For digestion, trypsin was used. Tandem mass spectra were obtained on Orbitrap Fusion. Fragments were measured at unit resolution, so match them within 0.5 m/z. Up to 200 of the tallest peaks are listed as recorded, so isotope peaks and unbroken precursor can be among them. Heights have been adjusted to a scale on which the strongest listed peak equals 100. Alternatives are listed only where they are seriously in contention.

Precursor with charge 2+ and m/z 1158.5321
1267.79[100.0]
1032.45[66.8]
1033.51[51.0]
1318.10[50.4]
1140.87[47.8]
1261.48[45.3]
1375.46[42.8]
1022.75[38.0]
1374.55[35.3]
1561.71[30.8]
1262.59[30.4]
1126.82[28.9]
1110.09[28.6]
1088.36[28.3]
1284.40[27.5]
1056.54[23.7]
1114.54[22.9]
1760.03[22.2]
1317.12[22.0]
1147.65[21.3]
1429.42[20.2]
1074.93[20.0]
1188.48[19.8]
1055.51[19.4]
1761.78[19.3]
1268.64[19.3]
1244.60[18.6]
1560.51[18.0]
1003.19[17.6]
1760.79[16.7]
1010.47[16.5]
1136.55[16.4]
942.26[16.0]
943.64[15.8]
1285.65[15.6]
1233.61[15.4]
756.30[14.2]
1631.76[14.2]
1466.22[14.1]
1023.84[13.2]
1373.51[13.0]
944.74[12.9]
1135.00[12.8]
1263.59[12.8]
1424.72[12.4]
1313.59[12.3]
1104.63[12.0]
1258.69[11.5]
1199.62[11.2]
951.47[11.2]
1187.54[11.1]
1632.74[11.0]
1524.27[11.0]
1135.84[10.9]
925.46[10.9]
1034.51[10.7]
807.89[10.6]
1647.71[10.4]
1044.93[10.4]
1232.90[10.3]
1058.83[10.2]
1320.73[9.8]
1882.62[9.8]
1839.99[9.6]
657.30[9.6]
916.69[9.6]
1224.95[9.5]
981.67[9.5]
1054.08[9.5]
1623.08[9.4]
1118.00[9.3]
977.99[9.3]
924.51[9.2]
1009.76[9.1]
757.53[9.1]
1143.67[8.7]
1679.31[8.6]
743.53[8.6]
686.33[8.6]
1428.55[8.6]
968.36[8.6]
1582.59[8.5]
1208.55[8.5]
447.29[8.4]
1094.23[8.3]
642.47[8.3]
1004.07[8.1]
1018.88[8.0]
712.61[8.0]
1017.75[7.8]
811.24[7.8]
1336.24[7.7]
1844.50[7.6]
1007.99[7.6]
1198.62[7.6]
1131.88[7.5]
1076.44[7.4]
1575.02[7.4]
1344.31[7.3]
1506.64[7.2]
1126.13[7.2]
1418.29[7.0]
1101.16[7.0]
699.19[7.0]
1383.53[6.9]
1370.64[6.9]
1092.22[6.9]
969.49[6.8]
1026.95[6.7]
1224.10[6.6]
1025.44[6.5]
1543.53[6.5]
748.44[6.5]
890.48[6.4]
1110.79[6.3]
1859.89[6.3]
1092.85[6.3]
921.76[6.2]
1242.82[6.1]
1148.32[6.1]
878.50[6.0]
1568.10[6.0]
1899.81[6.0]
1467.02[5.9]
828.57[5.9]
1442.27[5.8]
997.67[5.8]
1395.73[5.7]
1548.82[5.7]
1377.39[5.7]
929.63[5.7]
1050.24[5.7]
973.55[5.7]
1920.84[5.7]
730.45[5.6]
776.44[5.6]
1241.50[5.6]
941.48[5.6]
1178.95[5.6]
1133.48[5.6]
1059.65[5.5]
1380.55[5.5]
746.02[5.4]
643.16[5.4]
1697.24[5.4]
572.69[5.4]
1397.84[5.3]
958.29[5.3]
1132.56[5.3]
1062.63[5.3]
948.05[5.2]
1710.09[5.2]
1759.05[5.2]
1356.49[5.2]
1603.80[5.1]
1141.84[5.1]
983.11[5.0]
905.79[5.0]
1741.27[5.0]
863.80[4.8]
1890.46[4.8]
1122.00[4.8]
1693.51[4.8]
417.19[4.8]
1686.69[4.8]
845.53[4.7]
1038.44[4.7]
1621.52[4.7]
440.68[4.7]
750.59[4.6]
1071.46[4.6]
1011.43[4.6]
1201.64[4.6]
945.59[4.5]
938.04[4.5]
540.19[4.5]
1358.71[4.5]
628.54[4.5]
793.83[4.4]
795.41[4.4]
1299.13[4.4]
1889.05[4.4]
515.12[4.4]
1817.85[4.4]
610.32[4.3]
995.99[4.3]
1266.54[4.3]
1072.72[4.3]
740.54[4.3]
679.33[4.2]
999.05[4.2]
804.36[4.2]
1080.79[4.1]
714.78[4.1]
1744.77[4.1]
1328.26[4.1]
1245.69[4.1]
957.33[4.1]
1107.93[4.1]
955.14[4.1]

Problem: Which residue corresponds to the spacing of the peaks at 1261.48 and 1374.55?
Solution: The gap is 113.07, which matches leucine or isoleucine (L/I), residue mass 113.08.

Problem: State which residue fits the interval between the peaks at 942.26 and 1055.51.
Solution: Gap 113.25: leucine or isoleucine (L/I), residue mass 113.08.

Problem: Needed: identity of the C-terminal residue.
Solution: Arginine [R].

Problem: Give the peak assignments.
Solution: y3 417.19, a7 657.30, b8 756.30, y7-17 804.36, b9-17 925.46, b9 942.26, y9 1032.45, y9 iso1 1033.51, b10-17 1038.44, b10 1055.51, y11 1261.48, y11 iso1 1262.59, b12-18 1266.54, b12 1284.40, y12 1374.55, y14 1631.76, y14 iso1 1632.74, y15 1760.79, y15 iso1 1761.78, b18 1899.81

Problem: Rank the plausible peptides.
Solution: {"AQVEGAEAWLNDPNAGM[+15.9949]EEIR": "98%"}

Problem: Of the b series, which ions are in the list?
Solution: b8, b9, b10, b12 and b18.

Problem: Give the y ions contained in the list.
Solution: y3, y9, y11, y12, y14 and y15.